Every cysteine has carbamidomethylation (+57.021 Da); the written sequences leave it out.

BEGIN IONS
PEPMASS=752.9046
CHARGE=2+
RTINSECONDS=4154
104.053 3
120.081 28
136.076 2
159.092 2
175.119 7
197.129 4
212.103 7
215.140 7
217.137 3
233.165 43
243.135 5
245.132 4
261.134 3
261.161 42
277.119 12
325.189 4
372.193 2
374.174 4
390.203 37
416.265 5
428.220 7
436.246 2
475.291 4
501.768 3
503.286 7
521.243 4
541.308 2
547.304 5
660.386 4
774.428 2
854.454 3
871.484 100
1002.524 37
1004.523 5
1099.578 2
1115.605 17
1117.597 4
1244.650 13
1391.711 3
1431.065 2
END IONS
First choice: LFEIMPNIMGALR, 99%
Mods: none; Chemical formula: C68H113N17O17S2; Calculated monoisotopic mass: 1503.7942 Da; Precursor mass error: +0.3 ppm; Matched intensity: 93%; Backbone bonds with an ion: 10 of 12; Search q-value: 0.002; Measured neutral mass: 1503.795 Da; Residues whose order the peaks leave open: G10-L12
Fragment assignments:
mz,ion
871.484,y8+
233.165,a2+
261.161,b2+
1002.524,y9+
390.203,b3+
120.081,F immonium
1115.605,y10+
1244.650,y11+
277.119,int FE
175.119,y1+
212.103,int PN
503.286,b4+
215.140,int EI-CO
243.135,int EI
547.304,y5+
416.265,y4+
521.243,int FEIM
245.132,int IM
325.189,int PNI
660.386,y6+
475.291,a4+
374.174,int EIM
854.454,y8-NH3+
104.053,M immonium
501.768,y9++
217.137,int IM-CO
1391.711,y12+
372.193,b3-H2O+
774.428,y7+
436.246,y8++

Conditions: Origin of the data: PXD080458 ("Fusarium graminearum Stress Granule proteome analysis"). The biological source of the sample is Fusarium graminearum. Sample details: extract: stress granule-enriched fraction. Digestion was done with trypsin. Data acquired on Q Exactive.